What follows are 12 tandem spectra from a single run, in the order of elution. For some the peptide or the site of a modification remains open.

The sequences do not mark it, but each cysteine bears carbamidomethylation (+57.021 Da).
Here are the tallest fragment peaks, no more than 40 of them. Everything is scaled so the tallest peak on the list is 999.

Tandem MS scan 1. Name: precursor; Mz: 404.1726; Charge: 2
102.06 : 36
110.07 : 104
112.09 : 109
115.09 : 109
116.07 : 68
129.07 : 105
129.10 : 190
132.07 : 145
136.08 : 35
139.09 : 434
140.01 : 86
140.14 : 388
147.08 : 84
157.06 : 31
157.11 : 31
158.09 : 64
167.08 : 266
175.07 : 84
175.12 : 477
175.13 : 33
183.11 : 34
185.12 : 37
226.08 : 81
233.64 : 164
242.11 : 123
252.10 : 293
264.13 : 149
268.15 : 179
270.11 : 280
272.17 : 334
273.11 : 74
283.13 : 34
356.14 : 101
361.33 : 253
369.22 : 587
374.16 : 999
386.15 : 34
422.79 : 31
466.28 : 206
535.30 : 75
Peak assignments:
y1 175.12
y2 272.17
y3 369.22
y4 466.28
y4++ 233.64
b2 175.07
y1-H2O 157.11
y1-NH3 158.09
y5-H3PO4 535.30
y5-H3PO4++ 268.15
b2-H2O 157.06
a2 147.08
immonium R-NH3 112.09
Assignment: SSS(ph)PPPR
Conf.: 0.99
Runners-up: nothing close
Elemental formula: C30H51N10O14P | Cleavages seen: 5 of 6 | Organism: Homo sapiens

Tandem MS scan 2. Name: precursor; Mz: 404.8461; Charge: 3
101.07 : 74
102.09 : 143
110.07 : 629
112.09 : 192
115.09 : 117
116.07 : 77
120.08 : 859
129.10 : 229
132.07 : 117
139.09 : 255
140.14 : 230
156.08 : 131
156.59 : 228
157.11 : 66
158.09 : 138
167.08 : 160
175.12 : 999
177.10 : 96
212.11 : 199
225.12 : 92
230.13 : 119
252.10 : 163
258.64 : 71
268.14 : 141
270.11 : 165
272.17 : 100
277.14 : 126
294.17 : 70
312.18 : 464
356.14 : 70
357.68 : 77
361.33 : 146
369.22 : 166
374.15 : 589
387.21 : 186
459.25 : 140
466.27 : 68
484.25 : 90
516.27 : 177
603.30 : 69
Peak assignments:
y1 175.12
y2 312.18
y2++ 156.59
y3 459.25
y3++ 230.13
y4 516.27
y4++ 258.64
y5 603.30
y1-H2O 157.11
y1-NH3 158.09
y2-H2O 294.17
b2-NH3 268.14
a1 101.07
immonium H 110.07
immonium R-NH3 112.09
immonium F 120.08
Assignment: QRTS(ph)GSGFHR
Conf.: 0.60
Runners-up: QRT(ph)SGSGFHR, probability 0.35
Positional isomers that this scan does not fully resolve.
Organism: Homo sapiens

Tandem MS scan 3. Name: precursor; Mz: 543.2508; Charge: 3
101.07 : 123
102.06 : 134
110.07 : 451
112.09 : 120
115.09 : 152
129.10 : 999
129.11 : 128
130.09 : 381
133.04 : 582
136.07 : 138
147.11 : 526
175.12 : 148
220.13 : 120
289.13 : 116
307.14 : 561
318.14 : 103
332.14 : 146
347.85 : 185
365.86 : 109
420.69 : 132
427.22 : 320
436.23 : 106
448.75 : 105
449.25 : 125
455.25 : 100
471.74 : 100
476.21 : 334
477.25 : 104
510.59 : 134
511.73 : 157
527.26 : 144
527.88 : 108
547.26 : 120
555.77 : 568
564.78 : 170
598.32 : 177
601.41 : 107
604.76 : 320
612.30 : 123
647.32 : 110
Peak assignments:
y1 147.11
y2 307.14
y4 477.25
b9++ 476.21
b10++ 511.73
b12++ 604.76
y1-H2O 129.10
y1-NH3 130.09
y2-H2O 289.13
b4-H3PO4++ 220.13
b6-H2O++ 332.14
b9-H3PO4++ 427.22
b11-H3PO4++ 527.26
b12-H3PO4++ 555.77
parent-H3PO4+++ 510.59
immonium Q 101.07
immonium E 102.06
immonium R-NH3 112.09
immonium C(cam) 133.04
Assignment: RGRS(ph)GSAAQAEGLCK
Conf.: 0.65
Runners-up: RGRSGS(ph)AAQAEGLCK, probability 0.30
Positional isomers that this scan does not fully resolve.
Organism: Homo sapiens

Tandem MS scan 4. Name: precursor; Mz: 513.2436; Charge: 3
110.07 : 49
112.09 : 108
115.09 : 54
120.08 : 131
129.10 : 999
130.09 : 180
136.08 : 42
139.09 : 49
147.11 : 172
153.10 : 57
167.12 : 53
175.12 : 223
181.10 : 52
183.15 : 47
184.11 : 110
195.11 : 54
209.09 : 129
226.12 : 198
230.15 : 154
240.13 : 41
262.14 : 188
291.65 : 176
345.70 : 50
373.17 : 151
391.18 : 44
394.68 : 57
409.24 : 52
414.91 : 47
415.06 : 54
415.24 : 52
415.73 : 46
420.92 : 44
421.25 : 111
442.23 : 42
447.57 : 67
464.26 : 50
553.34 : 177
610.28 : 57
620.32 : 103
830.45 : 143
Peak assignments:
y1 147.11
y2 262.14
y3 391.18
y5 620.32
y7++ 415.73
y8++ 464.26
b3 373.17
y1-H2O 129.10
y1-NH3 130.09
b2-H2O 226.12
b6-H3PO4 610.28
Assignment: DKEGT(ph)PPLTKEDK
Conf.: 0.99
Runners-up: nothing close
Elemental formula: C62H105N16O27P | Cleavages seen: 7 of 12 | Organism: Homo sapiens

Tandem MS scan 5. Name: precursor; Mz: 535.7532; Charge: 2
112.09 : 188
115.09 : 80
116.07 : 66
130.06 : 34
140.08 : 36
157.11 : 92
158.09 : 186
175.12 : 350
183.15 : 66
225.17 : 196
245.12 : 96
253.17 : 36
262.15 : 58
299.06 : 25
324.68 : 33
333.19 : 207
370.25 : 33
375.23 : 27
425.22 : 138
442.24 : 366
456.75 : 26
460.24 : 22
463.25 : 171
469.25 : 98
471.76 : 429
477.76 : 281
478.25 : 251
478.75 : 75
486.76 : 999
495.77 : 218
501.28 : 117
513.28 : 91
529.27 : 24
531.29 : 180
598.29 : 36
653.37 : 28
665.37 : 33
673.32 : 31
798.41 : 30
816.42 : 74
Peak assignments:
y1 175.12
y2 262.15
y3 375.23
b4 442.24
b5 529.27
y1-H2O 157.11
y1-NH3 158.09
y2-NH3 245.12
y5-H3PO4 531.29
y8-H3PO4 816.42
b2-NH3 253.17
b4-NH3 425.22
b6-H3PO4 598.29
b8-H3PO4 798.41
a5 501.28
parent-H3PO4++ 486.76
immonium R-NH3 112.09
Assignment: RLGDSS(ph)LSR
Conf.: 0.90
Runners-up: RLGDS(ph)SLSR, probability 0.05
Positional isomers that this scan does not fully resolve.
Elemental formula: C39H72N15O18P | Cleavages seen: 5 of 8 | Organism: Homo sapiens

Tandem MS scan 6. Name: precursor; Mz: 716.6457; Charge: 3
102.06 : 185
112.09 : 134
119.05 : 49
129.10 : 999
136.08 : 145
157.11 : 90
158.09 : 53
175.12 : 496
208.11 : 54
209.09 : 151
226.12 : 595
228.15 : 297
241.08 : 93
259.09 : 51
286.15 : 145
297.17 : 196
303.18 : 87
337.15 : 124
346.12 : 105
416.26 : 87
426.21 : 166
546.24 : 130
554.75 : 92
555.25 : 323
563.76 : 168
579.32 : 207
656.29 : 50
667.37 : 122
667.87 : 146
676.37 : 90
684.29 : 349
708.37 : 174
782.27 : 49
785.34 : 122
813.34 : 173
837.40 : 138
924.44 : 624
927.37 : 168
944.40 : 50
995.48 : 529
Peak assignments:
y1 175.12
y2 303.18
y3 416.26
y4 579.32
y5 708.37
y6 837.40
y7 924.44
y8 995.48
b2 228.15
b6 782.27
y1-H2O 157.11
y1-NH3 158.09
y2-NH3 286.15
b3-H3PO4 297.17
b4-H3PO4 426.21
b5-H3PO4 555.25
b6-H3PO4 684.29
b7-H3PO4 813.34
b8-H3PO4 927.37
b10-H3PO4++ 563.76
EE-H2O internal 241.08
EE internal 259.09
SEE internal 346.12
immonium E 102.06
immonium R-NH3 112.09
immonium Y 136.08
Assignment: RAS(ph)EEEENKASEEYIQR
Conf.: 0.99
Runners-up: nothing close
Elemental formula: C84H135N26O38P | Cleavages seen: 10 of 16 | Organism: Homo sapiens

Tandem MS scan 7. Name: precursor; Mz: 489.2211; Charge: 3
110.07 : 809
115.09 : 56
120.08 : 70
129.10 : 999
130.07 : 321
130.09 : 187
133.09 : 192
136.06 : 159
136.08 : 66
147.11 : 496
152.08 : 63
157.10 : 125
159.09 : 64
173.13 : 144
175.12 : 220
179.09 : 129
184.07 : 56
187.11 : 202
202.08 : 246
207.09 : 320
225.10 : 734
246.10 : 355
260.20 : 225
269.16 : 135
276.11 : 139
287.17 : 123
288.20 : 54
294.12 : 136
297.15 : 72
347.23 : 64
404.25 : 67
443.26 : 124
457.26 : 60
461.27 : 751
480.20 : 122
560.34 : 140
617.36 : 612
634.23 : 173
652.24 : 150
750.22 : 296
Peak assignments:
y1 147.11
y2 260.20
y3 347.23
y4 404.25
y5 461.27
y6 560.34
y7 617.36
b2 225.10
b6 750.22
y1-H2O 129.10
y1-NH3 130.09
y5-H2O 443.26
b2-H2O 207.09
b3-H3PO4 294.12
b4-H3PO4 480.20
b6-H3PO4 652.24
VG internal 157.10
GGS-H2O internal 184.07
GGS internal 202.08
immonium H 110.07
immonium W 159.09
Assignment: HSS(ph)WGDVGVGGSLK
Conf.: 0.85
Runners-up: HS(ph)SWGDVGVGGSLK, probability 0.15
Positional isomers that this scan does not fully resolve.
Elemental formula: C60H93N18O23P | Cleavages seen: 9 of 13 | Organism: Homo sapiens

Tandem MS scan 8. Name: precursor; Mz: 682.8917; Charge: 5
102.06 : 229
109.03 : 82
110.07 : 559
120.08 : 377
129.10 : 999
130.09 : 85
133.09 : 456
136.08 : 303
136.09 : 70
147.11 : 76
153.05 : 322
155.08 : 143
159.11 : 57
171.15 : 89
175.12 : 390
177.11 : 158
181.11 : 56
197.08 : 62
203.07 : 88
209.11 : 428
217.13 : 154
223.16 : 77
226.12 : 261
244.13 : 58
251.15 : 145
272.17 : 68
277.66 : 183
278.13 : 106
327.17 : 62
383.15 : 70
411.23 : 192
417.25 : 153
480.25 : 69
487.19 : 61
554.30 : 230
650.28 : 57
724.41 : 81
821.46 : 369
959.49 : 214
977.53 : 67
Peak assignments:
y1 175.12
y3 417.25
y4 554.30
y4++ 277.66
y6 724.41
y7 821.46
y7++ 411.23
b2 209.11
b8++ 487.19
y9-H3PO4 977.53
b3-H3PO4 278.13
b6-H3PO4 650.28
a2 181.11
PG internal 155.08
DS internal 203.07
IH-CO internal 223.16
QP internal 226.12
KD internal 244.13
IH internal 251.15
immonium E 102.06
immonium H 110.07
immonium F 120.08
Assignment: AHS(ph)EKDQPPFGDSDDSVEADKSS(ph)PGIHLER
Conf.: 0.35
Runners-up: AHSEKDQPPFGDS(ph)DDSVEADKSS(ph)PGIHLER, probability 0.15; AHSEKDQPPFGDSDDS(ph)VEADKSS(ph)PGIHLER, probability 0.10; AHS(ph)EKDQPPFGDSDDSVEADKS(ph)SPGIHLER, probability 0.10
Positional isomers that this scan does not fully resolve.

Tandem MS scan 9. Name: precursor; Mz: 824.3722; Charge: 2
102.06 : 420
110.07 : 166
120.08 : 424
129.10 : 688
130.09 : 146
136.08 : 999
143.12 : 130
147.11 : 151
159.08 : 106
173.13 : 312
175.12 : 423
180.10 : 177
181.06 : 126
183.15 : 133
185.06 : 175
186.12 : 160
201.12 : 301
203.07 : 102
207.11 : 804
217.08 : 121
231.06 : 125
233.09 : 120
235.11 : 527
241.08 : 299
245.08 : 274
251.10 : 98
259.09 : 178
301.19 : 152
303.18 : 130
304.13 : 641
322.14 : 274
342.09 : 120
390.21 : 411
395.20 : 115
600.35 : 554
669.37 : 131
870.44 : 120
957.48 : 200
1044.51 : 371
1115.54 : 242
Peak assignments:
y1 175.12
y2 303.18
y3 390.21
y5 600.35
b2 235.11
b3 322.14
y6-H3PO4 669.37
y8-H3PO4 870.44
y9-H3PO4 957.48
y10-H3PO4 1044.51
y11-H3PO4 1115.54
b3-H2O 304.13
a2 207.11
AS internal 159.08
SL-CO internal 173.13
SL internal 201.12
immonium F 120.08
Assignment: SFSLASSSNS(ph)PISQR
Conf.: 0.90
Runners-up: SFSLASSS(ph)NSPISQR, probability 0.05
Positional isomers that this scan does not fully resolve.
Elemental formula: C65H107N20O28P | Cleavages seen: 6 of 14 | Organism: Homo sapiens

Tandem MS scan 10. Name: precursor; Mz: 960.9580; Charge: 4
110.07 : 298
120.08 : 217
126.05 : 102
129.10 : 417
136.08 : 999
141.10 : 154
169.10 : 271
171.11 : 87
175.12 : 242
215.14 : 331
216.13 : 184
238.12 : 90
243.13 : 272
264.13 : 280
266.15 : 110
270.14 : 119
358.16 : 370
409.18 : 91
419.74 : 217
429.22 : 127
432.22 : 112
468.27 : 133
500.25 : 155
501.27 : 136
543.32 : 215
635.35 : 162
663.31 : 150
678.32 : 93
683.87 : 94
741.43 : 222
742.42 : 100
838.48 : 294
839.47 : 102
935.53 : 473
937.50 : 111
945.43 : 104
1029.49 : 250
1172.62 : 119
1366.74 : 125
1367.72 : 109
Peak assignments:
y1 175.12
y5 543.32
y7 741.43
y8 838.48
y8++ 419.74
y9 935.53
y9++ 468.27
b2 243.13
b3 358.16
b9 937.50
y13-H3PO4++ 635.35
y14-H3PO4 1366.74
y14-H3PO4++ 683.87
a2 215.14
PA-CO internal 141.10
PA internal 169.10
GI internal 171.11
SK internal 216.13
PPA internal 266.15
PSSH internal 409.18
PPAYA internal 500.25
immonium H 110.07
immonium Y 136.08
Assignment: LEDVSKPPAYAYPAT(ph)PSSHPTSPPPAS(ph)PPPTPGITR
Conf.: 0.25
Runners-up: LEDVSKPPAYAYPATPSSHPTS(ph)PPPAS(ph)PPPTPGITR, probability 0.25; LEDVSKPPAYAYPATPSS(ph)HPTSPPPAS(ph)PPPTPGITR, probability 0.10; LEDVSKPPAYAYPATPS(ph)SHPTSPPPAS(ph)PPPTPGITR, probability 0.10
Positional isomers that this scan does not fully resolve.

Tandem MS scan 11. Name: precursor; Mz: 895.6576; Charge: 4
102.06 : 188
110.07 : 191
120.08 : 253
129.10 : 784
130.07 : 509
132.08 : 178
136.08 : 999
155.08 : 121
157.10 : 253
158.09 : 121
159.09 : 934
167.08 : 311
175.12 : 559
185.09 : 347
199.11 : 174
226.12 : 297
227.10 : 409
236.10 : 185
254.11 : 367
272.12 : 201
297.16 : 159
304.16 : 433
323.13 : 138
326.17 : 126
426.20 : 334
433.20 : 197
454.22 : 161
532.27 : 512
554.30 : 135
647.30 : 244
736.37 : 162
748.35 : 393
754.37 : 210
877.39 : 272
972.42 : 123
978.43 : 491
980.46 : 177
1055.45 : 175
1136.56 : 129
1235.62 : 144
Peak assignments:
y1 175.12
y2 304.16
y3 433.20
y4 532.27
y5 647.30
y6 748.35
y7 877.39
y8 978.43
b6 554.30
b8 754.37
b10 980.46
b12 1136.56
b13 1235.62
y1-NH3 158.09
b8-H2O 736.37
a1 102.06
VG-CO internal 129.10
PG internal 155.08
VG internal 157.10
PS-H2O internal 167.08
PS internal 185.09
EP-CO internal 199.11
PGA internal 226.12
EP internal 227.10
AAE-H2O internal 254.11
AAE internal 272.12
PGAA internal 297.16
PEV internal 326.17
PGAAE internal 426.20
immonium W 159.09
Assignment: EAKPGAAEPEVGVPSSLS(ph)PSSPSSSWTETDVEER
Conf.: 0.35
Runners-up: EAKPGAAEPEVGVPSSLSPSS(ph)PSSSWTETDVEER, probability 0.20; EAKPGAAEPEVGVPS(ph)SLSPSSPSSSWTETDVEER, probability 0.10; EAKPGAAEPEVGVPSS(ph)LSPSSPSSSWTETDVEER, probability 0.10
Positional isomers that this scan does not fully resolve.

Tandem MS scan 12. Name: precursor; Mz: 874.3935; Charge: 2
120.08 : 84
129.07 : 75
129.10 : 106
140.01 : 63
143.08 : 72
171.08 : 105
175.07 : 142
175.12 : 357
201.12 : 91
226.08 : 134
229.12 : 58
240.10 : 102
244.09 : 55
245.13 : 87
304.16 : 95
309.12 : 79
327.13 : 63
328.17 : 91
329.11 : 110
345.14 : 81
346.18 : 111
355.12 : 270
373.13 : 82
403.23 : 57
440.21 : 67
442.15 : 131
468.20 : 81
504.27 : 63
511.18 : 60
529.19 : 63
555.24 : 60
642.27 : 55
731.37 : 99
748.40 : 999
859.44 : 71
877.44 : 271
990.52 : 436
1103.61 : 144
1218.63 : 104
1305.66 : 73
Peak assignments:
y1 175.12
y2 304.16
y3 403.23
y4 504.27
y6 748.40
y7 877.44
y8 990.52
y9 1103.61
y10 1218.63
y11 1305.66
b2 175.07
y6-NH3 731.37
y7-H2O 859.44
b3-H3PO4 244.09
b4-H3PO4 345.14
TV internal 201.12
DI internal 229.12
PF internal 245.13
PFT-H2O internal 328.17
PFT internal 346.18
immonium F 120.08
Assignment: SSS(ph)TSDILEPFTVER
Conf.: 0.75
Runners-up: SSST(ph)SDILEPFTVER, probability 0.20
Positional isomers that this scan does not fully resolve.
Organism: Homo sapiens

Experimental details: Origin (species): Homo sapiens. Cells lysed in guanidine HCl, trypsin digested, desalted on C18, phosphopeptides enriched by Fe3+-IMAC; nanoLC 3.5 h gradient on C18, Q Exactive Plus, data-dependent HCD, label-free. The sample: health: multiple myeloma; strain: MM.1S; extract: phosphopeptide enrichment (Fe3+-IMAC). The sample was digested using trypsin. The measurements used Q Exactive Plus as the mass spectrometer and HCD for fragmentation.